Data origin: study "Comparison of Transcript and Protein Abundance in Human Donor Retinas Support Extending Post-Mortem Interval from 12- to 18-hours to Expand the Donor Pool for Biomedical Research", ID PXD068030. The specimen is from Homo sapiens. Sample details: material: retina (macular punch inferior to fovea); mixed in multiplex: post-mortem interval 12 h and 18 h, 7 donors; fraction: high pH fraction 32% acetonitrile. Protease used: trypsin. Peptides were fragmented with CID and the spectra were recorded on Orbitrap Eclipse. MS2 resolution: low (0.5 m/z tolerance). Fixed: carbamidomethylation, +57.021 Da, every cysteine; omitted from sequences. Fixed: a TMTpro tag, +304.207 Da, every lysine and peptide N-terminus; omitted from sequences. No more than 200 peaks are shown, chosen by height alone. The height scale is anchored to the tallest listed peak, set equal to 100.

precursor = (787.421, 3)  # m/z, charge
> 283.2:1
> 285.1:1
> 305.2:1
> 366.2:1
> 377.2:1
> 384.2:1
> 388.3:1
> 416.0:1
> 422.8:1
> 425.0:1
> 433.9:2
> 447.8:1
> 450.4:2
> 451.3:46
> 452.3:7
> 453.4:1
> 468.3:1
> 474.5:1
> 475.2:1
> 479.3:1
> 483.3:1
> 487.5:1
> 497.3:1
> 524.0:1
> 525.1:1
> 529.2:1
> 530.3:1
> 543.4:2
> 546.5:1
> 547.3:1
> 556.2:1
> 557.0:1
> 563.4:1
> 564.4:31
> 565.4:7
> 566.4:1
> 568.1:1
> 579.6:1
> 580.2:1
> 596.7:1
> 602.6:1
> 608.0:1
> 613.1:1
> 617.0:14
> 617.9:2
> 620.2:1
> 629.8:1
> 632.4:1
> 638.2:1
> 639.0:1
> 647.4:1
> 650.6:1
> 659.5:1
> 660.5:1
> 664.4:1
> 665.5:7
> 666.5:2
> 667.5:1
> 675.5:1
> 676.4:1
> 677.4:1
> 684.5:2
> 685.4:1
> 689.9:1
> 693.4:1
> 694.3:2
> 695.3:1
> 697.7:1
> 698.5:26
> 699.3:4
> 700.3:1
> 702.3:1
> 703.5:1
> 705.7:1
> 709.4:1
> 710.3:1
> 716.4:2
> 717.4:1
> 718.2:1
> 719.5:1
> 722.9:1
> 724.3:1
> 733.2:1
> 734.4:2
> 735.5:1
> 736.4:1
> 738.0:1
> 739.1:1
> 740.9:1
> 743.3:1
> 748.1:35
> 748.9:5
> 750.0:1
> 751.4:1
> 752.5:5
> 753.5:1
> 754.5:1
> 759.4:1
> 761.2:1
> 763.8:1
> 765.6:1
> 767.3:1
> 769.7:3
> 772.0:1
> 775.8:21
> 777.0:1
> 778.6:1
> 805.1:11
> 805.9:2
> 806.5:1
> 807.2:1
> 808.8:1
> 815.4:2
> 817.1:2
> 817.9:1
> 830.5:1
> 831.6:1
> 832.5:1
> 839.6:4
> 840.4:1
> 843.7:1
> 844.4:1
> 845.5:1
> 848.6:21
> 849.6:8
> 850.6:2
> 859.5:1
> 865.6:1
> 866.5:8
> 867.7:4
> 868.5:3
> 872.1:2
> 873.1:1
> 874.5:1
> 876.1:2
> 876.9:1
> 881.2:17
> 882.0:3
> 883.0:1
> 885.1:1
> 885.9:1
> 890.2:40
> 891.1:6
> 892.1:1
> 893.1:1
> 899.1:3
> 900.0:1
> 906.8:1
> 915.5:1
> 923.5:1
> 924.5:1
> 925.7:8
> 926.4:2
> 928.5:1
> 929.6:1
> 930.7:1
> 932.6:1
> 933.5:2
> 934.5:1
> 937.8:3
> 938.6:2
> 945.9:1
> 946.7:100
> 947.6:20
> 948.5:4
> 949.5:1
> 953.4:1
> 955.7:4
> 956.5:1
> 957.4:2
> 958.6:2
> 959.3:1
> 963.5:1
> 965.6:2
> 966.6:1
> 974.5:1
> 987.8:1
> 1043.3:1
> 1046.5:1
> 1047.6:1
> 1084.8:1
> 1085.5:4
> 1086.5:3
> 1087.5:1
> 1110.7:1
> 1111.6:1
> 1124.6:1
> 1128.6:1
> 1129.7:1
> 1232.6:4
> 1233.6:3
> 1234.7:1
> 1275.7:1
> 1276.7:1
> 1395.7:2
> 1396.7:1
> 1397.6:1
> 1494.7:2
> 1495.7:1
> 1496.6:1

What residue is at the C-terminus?
Lysine [K].

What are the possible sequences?
YTDCLQFYVNSTLK
Match probability: 0.99
Other contenders: none close

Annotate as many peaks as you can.
451.3: y(1) | 452.3: y(1) M+1 | 564.4: y(2) | 565.4: y(2) M+1 | 617.0: b(7)^2 | 665.5: y(3) | 666.5: y(3) M+1 | 698.5: b(8)^2 | 748.1: b(9)^2 | 752.5: y(4) | 753.5: y(4) M+1 | 805.1: b(10)^2 | 848.6: b(11)^2 or y(5)-H2O | 866.5: y(5) | 867.7: y(5) M+1 | 890.2: b(12)-H2O^2 | 899.1: b(12)^2 | 946.7: b(13)-H2O^2 or y(13)^2 | 1085.5: b(6) | 1086.5: b(6) M+1 | 1232.6: b(7) | 1233.6: b(7) M+1 | 1395.7: b(8) | 1396.7: b(8) M+1

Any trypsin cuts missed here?
No, none.